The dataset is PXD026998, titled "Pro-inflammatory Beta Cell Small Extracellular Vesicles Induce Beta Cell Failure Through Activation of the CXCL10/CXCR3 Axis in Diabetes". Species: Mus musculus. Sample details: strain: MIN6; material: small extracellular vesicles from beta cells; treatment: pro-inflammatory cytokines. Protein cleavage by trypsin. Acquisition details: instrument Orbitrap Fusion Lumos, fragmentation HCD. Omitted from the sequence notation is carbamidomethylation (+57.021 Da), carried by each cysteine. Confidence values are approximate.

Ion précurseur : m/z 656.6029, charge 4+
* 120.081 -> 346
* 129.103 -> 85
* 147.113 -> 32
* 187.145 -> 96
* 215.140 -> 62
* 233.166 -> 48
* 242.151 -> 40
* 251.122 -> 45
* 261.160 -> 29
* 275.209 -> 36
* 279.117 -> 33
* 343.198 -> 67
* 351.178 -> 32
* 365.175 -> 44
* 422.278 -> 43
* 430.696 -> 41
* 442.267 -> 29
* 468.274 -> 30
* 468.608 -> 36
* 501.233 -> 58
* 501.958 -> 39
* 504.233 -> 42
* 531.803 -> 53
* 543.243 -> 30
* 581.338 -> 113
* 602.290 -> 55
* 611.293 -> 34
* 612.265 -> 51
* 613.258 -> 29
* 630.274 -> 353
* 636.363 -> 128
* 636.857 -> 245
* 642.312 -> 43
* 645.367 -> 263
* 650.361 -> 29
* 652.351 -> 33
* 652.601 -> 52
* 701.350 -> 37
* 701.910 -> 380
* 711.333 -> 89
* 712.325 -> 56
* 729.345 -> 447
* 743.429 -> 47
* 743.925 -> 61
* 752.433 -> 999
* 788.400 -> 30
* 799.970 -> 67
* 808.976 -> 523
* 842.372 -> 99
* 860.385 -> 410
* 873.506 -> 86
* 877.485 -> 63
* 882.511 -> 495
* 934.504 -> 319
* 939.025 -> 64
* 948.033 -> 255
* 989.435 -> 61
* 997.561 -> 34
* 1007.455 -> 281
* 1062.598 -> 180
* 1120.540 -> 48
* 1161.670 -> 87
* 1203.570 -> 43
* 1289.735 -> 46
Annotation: 147.113 y1+ +K | 275.209 y2+ +K | 422.278 y3+ +F | 877.485 y7+ | 934.504 y8+ +G | 1062.598 y9+ +K | 531.803 y9++ | 1161.670 y10+ +V | 581.338 y10++ | 1289.735 y11+ +Q | 645.367 y11++ | 701.910 y12++ +I | 468.274 y12+++ | 752.433 y13++ +T | 501.958 y13+++ | 808.976 y14++ +L | 882.511 y15++ +F | 948.033 y16++ +M | 997.561 y17++ +V | 501.233 b5+ | 630.274 b6+ +E | 729.345 b7+ +V | 860.385 b8+ +M | 1007.455 b9+ +F | 1120.540 b10+ +L | 129.103 y1-H2O+ | 636.363 y11-H2O++ | 636.857 y11-NH3++ | 743.429 y13-H2O++ | 743.925 y13-NH3++ | 799.970 y14-H2O++ | 873.506 y15-H2O++ | 939.025 y16-H2O++ | 612.265 b6-H2O+ | 711.333 b7-H2O+ | 712.325 b7-NH3+ | 842.372 b8-H2O+ | 989.435 b9-H2O+ | 1203.570 b11-H2O+ | 701.350 a7+ | 652.351 precursor-NH3++++ | 187.145 int LT-CO | 215.140 int LT | 233.166 int FL-CO | 242.151 int IQ | 251.122 int MF-CO | 261.160 int FL | 279.117 int MF | 343.198 int TIQ | 442.267 int TIQV | 120.081 F immonium | 468.608 y12+++ isotope | 652.601 precursor-NH3++++ isotope
Sequence: PSTSQEVMFLTIQVKGPTQEFKK (50%); or SPTSQEVMFLTIQVKGPTQEFKK (25%)
Two adjacent residues could be the other way round.
Neutral mass: 2622.382 Da